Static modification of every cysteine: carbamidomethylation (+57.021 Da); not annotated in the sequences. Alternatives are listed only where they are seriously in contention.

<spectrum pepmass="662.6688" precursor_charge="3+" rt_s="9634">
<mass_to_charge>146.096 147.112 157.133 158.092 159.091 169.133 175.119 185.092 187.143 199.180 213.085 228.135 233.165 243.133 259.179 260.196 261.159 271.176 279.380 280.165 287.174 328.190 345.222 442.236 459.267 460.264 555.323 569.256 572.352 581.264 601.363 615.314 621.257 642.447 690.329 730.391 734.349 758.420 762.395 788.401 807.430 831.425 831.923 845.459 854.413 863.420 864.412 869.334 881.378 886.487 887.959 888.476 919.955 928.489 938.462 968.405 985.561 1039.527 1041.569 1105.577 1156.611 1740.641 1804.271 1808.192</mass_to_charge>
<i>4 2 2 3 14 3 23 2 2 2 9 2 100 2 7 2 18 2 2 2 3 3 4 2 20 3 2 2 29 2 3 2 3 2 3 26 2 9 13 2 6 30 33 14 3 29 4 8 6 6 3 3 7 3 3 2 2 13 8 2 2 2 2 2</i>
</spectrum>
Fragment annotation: 233.165 a2, 831.923 y14-64^2 isotope, 831.425 y14-64^2, 863.420 y14^2, 572.352 y5, 730.391 y12-64^2, 175.119 y1, 459.267 y4, 261.159 b2, 845.459 y7, 159.091 imm(W), 762.395 y12^2, 758.420 y6, 919.955 y15^2, 345.222 y3, 854.413 y14-18^2, 158.092 y1-17, 887.959 y15-64^2, 442.236 y4-17, 1156.611 y10-64, 1105.577 y9, 271.176 y2-17, 228.135 internal IN, 555.323 y5-17
Proposed peptide: FLSDFRDLM(ox)SWINGIR
Chance of being right: 99%
Modified residues: oxidation on M9 | Calculated mass: 1984.9829 Da | Precursor mass error: +0.8 ppm | Cleavages seen: 10 of 15 | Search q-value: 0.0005 | Measured neutral mass: 1984.985 Da

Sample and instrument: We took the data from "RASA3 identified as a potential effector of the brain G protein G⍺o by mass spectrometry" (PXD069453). Sample origin: Mus musculus. The study asks whether activated Gαo directly binds effector proteins in the brain. Gαo complexes were immunopurified from mouse brain lysates pretreated with GDP or GTPγS, with control IgG immunoprecipitations as negative controls, in triplicate, and analysed by LC-MS/MS to find proteins enriched with active Gαo. Experimental condition: material: whole brain lysate immunoprecipitate; treatment: anti-Gαo IP, GDP; dose: 100 µM nucleotide; extract: gel plug in-gel tryptic digest. The proteins were cleaved with trypsin. Instrument: Q Exactive Plus (fragmentation by HCD).